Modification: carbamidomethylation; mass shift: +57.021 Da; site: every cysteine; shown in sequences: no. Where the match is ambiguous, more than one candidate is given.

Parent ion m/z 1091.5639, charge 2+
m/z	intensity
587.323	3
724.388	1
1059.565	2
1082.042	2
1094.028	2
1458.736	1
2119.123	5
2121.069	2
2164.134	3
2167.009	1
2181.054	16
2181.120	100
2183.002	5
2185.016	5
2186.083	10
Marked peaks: 724.39 (y6), 587.32 (b5), 1458.74 (b13), 1059.57 (p-CH4SO^2)
Potential peptides: {"DKVIMPTEAM[Oxidation]VLNTFESIK": "60%"}
Neutral mass: 2181.113 Da

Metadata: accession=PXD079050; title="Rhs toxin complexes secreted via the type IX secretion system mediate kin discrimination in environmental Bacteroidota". Sample organism: Chryseobacterium nematophagum. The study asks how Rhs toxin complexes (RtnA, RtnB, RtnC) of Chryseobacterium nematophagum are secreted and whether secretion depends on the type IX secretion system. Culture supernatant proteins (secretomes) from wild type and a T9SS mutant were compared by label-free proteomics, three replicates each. Digestion enzyme: trypsin. Which instrument? timsTOF HT.